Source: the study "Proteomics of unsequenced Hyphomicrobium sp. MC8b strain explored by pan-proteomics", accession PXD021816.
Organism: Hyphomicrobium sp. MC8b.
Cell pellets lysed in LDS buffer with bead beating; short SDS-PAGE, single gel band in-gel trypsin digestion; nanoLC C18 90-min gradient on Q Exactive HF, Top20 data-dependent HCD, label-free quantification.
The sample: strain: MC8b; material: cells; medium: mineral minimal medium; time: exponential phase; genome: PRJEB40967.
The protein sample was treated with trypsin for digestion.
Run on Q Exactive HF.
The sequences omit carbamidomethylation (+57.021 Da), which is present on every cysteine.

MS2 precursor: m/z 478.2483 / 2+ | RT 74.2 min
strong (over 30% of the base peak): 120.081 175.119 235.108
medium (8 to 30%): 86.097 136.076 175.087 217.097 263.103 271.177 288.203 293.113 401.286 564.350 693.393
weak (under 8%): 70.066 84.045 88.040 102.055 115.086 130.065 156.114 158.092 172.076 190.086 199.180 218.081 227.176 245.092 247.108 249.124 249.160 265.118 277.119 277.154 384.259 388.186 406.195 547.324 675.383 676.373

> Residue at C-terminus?
Arginine, symbol R.

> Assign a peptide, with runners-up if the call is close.
DFEYLLR
Est. probability: 99%

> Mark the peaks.
84.05: immonium E-H2O, 86.10: immonium L/I, 88.04: a1+, 102.06: immonium E, 120.08: immonium F, 136.08: immonium Y, 158.09: y1-NH3+, 175.12: y1+, 199.18: int(LL-CO), 227.18: int(LL), 235.11: a2+, 245.09: b2-H2O+, 249.12: int(FE-CO), 249.16: int(YL-CO), 263.10: b2+, 265.12: int(EY-CO), 271.18: y2-NH3+, 277.12: int(FE), 277.15: int(YL), 288.20: y2+, 293.11: int(EY), 384.26: y3-NH3+, 388.19: int(EYL-H2O), 401.29: y3+, 406.20: int(EYL), 547.32: y4-NH3+, 564.35: y4+, 675.38: y5-H2O+, 693.39: y5+

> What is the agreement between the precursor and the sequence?
The error is +1.0 ppm, given a calculated m/z of 478.2478.